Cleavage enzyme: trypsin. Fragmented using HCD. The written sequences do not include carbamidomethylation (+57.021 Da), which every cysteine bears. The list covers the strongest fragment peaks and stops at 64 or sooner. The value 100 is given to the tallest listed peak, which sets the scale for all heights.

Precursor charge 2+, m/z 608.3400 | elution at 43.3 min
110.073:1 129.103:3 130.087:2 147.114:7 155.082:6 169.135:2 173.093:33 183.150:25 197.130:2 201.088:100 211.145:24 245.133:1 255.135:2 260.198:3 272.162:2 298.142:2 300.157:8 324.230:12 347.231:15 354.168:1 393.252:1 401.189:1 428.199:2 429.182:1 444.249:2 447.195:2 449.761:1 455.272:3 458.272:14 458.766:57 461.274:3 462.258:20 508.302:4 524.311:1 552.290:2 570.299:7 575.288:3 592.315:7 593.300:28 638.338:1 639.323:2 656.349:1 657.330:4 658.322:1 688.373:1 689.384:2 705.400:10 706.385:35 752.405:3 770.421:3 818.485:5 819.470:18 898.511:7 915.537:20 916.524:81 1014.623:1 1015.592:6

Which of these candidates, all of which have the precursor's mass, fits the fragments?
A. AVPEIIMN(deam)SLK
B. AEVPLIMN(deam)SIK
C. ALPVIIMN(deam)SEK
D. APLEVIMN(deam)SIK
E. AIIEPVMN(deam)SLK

Option: B; peptide: AEVPLIMN(deam)SIK. Matched fragment ions of the b and y series: 7 for A, 13 for B, 1 for C, 6 for D and 6 for E.

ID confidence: confident, 99%
Assigned peaks: 201.088 [b2], 916.524 [y8], 458.766 [y8(2+)], 706.385 [y6], 173.093 [a2], 593.300 [y5], 183.150 [internal PL-CO], 211.145 [internal PL], 462.258 [y4], 819.470 [y7], 347.231 [y3], 324.230 [internal PLI], 300.157 [b3], 570.299 [internal PLIMN(deam)], 898.511 [y8-H2O], 147.114 [y1], 1015.592 [y9], 508.302 [y9(2+)], 657.330 [internal PLIMN(deam)S], 455.272 [internal PLIM], 129.103 [y1-H2O], 575.288 [y5-H2O], 260.198 [y2], 130.087 [y1-NH3], 444.249 [y4-H2O], 197.130 [internal VP], 447.195 [internal IMN(deam)S], 169.135 [internal VP-CO], 272.162 [a3], 245.133 [internal IM], 688.373 [y6-H2O], 449.761 [y8-H2O(2+)]